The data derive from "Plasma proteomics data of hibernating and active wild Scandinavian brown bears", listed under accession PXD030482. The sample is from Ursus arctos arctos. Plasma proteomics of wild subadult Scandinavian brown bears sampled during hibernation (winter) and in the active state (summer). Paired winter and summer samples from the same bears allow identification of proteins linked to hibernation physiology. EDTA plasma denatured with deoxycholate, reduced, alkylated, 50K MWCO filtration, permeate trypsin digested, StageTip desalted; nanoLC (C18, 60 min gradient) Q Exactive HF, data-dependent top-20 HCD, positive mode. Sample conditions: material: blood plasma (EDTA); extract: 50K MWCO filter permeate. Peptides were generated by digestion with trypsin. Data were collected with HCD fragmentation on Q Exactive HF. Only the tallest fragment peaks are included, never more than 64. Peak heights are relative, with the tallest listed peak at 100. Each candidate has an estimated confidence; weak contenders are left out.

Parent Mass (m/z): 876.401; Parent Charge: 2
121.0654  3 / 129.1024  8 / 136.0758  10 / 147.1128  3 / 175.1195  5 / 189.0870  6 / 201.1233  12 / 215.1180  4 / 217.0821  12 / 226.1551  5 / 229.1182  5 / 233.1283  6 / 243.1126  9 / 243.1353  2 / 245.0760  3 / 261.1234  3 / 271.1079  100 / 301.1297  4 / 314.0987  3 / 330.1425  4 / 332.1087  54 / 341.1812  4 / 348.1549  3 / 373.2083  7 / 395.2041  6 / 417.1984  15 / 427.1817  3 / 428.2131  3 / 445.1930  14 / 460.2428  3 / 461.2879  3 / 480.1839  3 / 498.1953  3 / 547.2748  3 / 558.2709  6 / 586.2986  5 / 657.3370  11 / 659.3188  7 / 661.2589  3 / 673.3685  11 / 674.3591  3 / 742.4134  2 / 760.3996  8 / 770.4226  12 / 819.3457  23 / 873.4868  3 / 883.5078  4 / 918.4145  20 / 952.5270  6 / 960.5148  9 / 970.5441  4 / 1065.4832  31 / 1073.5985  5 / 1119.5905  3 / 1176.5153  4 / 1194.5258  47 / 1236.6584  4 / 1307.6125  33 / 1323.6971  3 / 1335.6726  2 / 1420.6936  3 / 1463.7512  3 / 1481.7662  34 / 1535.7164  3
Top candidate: SEDIIEFVC[Carbamidomethyl]TYGYR (0.99)
PTMs: carbamidomethylation on C9
Theoretical neutral mass: 1750.7872 Da
Bond coverage: 10 of 13
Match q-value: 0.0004
Protein match: Complement factor H (CFH, A0A452TEI1)
Protein positions: 1107-1120
Order not fixed by the main ion series: S1-E2, I5-E6, G12-Y13
Matched peaks: 136.0758 imm(Y) | 175.1195 y1 | 189.0870 a2 | 201.1233 int(DI-CO) | 217.0821 b2 | 229.1182 int(DI) | 243.1353 int(IE) | 245.0760 int(ED) | 314.0987 b3-H2O | 332.1087 b3 | 395.2041 y3 | 417.1984 a4 | 427.1817 b4-H2O | 445.1930 b4 | 659.3188 y5 | 819.3457 y6 | 918.4145 y7 | 1065.4832 y8 | 1176.5153 b10-H2O | 1194.5258 b10 | 1307.6125 y10 | 1420.6936 y11 | 1535.7164 y12